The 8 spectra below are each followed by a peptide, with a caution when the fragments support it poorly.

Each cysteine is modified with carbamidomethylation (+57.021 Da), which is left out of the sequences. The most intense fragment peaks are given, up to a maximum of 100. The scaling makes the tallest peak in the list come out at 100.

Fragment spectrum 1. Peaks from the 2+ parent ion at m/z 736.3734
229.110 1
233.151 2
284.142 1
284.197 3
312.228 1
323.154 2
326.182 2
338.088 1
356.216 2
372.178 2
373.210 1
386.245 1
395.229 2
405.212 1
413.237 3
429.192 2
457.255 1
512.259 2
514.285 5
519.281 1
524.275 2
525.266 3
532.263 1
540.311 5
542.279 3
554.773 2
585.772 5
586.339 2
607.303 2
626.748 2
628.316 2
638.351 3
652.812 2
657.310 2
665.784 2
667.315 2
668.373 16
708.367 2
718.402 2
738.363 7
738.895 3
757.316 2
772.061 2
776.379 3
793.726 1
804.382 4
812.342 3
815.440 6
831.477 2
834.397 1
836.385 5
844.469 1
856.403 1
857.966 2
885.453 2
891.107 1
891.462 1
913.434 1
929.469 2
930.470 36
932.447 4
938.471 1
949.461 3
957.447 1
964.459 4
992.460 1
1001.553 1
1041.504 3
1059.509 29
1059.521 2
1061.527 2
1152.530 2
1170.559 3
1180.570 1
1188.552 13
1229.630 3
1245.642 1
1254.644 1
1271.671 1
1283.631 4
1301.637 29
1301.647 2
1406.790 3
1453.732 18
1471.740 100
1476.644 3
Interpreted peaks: 1471.740: prec, 930.470: y7, 1301.637: y10, 1059.509: y8, 668.373: y5, 1188.552: y9, 815.440: y6, 540.311: y4, 514.285: a5, 585.772: y9-H2O^2, 1283.631: y10-H2O, 804.382: b7, 413.237: b4, 1041.504: y8-H2O, 776.379: a7, 542.279: b5, 284.197: b3, 326.182: y3, 524.275: b5-H2O, 395.229: b4-H2O, 356.216: internal LLE, 372.178: internal LEE, 657.310: b6, 1245.642: b10, 913.434: y7-NH3
Proposed peptide: GLLEEDFQK[+86.0368]VAH
Match confidence: 0.90
PTMs: hydroxyisobutyrylation on K9; Chemical formula: C66H102N16O22; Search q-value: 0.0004; Cleavage: one end was not made by the enzyme

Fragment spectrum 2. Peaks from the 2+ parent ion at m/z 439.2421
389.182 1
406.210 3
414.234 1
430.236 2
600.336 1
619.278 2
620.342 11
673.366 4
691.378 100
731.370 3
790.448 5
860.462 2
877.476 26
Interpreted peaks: 691.378: y5, 877.476: prec, 620.342: y4, 790.448: y6, 406.210: y3, 731.370: b6, 430.236: prec-H2O^2, 389.182: y3-NH3, 600.336: b5, 414.234: internal AK[+86.0368]Q
Proposed peptide: SVAK[+86.0368]QMK
Match confidence: 0.90
PTMs: hydroxyisobutyrylation on K4; Chemical formula: C37H68N10O12S; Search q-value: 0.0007; Cleavage: one end was not made by the enzyme

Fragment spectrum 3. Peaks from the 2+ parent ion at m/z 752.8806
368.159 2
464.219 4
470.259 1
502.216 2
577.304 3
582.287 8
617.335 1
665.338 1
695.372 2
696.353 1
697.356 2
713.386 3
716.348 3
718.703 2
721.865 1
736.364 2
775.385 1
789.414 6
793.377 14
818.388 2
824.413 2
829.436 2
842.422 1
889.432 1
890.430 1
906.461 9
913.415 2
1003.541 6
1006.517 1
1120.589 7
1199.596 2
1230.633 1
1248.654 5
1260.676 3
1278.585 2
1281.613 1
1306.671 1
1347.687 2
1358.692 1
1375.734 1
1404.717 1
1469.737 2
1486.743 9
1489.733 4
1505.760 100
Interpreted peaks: 1003.541: y8, 789.414: y7, 716.348: b6, 1260.676: y11, 829.436: b7, 502.216: b5, 695.372: y12^2
Proposed peptide: DESGIK[+86.0368]LSDADLR
Match confidence: 0.40

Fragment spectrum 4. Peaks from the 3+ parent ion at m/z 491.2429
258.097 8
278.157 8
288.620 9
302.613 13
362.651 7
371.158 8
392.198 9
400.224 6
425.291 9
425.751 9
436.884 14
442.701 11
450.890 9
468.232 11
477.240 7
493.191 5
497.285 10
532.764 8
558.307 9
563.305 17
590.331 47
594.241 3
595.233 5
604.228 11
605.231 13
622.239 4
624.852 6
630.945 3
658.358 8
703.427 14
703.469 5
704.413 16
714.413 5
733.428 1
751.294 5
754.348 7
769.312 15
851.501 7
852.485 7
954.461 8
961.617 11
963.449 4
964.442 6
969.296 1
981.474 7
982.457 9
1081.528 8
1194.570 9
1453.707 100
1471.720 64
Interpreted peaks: 1471.720: prec, 590.331: y5, 769.312: b5, 703.427: y6, 302.613: b4-H2O^2, 604.228: b4-H2O, 1194.570: b9, 425.751: y7^2, 392.198: y3, 278.157: y2, 981.474: b7, 751.294: b5-H2O, 963.449: b7-H2O, 622.239: b4
Proposed peptide: EW[+31.9898]HHFLVVNMK
Match confidence: 0.85
PTMs: dioxidation on W2; Chemical formula: C68H98N18O17S; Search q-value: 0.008

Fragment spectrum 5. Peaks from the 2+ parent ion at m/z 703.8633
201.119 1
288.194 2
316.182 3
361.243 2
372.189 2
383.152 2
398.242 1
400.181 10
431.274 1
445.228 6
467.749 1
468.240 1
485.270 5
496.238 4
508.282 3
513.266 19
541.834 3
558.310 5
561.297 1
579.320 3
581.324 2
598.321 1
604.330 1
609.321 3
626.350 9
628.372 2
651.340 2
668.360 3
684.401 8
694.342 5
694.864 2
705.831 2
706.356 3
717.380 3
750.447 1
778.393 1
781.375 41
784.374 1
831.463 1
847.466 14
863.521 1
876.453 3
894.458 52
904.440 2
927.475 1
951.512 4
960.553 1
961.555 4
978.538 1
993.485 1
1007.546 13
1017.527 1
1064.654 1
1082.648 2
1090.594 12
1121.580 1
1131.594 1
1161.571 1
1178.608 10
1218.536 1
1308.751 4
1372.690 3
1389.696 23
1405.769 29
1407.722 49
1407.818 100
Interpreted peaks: 894.458: y7, 781.375: y6, 513.266: b5, 1007.546: y8, 400.181: b4, 1178.608: y10, 626.350: b6, 485.270: a5, 694.342: y5, 496.238: b5-NH3, 717.380: y6-CH4SO, 609.321: b6-NH3, 876.453: y7-H2O, 579.320: y4, 508.282: y3, 694.864: prec-H2O^2, 372.189: a4, 383.152: b4-NH3, 361.243: y2, 1121.580: y9, 398.242: internal IGNI, 561.297: y9^2, 1161.571: y10-NH3
Proposed peptide: DIGNIISDAM[+15.9949]K[+86.0368]K
Match confidence: 0.85
Other contenders: DIGNIISDAM[+15.9949]KK[+86.0368] 0.05
PTMs: oxidation on M10 and hydroxyisobutyrylation on K11; Chemical formula: C59H103N15O22S; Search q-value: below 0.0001

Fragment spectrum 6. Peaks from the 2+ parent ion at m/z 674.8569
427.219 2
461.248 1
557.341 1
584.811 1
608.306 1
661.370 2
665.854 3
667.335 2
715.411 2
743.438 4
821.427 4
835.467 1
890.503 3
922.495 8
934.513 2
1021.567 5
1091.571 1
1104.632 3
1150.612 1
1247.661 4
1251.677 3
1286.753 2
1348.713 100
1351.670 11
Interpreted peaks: 1348.713: prec, 922.495: y7, 1021.567: y8, 1247.661: y10, 665.854: prec-H2O^2, 427.219: b4, 1150.612: y9, 835.467: y6
Proposed peptide: TPEVSFDK[+86.0368]AIR
Match confidence: 0.35

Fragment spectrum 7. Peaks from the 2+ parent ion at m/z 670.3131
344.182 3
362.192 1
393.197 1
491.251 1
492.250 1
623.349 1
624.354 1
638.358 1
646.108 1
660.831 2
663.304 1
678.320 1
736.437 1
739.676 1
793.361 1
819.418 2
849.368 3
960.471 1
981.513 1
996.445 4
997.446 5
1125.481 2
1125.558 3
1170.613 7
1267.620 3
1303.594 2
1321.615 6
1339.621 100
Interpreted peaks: 1339.621: prec, 996.445: y9, 849.368: y8, 344.182: b2, 1125.481: y10, 663.304: b5, 491.251: b3
Proposed peptide: K[+86.0368]EFGDTGEGWK
Match confidence: 0.40

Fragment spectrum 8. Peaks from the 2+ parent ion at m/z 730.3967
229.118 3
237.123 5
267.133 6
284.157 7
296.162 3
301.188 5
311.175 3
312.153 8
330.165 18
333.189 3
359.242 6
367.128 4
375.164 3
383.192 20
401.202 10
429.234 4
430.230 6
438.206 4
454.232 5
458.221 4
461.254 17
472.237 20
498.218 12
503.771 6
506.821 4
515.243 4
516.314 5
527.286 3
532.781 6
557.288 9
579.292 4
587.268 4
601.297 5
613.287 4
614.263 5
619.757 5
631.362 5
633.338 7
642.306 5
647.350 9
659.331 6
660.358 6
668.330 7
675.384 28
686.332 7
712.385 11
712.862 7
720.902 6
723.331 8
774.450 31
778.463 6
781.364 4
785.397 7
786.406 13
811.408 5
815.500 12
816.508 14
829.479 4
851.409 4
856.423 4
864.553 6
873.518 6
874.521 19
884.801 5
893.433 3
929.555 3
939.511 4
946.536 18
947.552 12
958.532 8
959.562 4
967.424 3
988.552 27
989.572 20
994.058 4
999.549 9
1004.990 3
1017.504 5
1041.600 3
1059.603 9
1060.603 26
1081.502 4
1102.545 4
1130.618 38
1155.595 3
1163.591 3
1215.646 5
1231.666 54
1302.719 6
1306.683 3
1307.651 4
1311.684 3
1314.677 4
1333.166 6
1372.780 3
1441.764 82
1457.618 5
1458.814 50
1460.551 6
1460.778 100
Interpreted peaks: 1231.666: y10, 1130.618: y9, 774.450: y5, 675.384: y4, 988.552: y7, 472.237: b5, 383.192: b4-H2O, 330.165: b3, 461.254: y3, 401.202: b4, 999.549: b9, 1059.603: y8, 312.153: b3-H2O, 668.330: b7-H2O, 686.332: b7, 785.397: b8, 873.518: y6, 454.232: b5-H2O, 587.268: b6, 229.118: b2, 333.189: y2
Proposed peptide: DLTAADVVK[+86.0368]QWK
Match confidence: 0.90
PTMs: hydroxyisobutyrylation on K9; Chemical formula: C66H106N16O21; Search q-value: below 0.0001

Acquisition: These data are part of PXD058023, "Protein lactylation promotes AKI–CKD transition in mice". Organism of origin: Mus musculus. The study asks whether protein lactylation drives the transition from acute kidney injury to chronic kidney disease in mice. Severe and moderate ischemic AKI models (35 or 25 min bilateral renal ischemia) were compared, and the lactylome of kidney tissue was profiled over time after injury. The protein sample was treated with trypsin for digestion. Instrument | timsTOF Pro. Processing: isotope clusters collapsed and converted to charge 1; other peaks left as measured.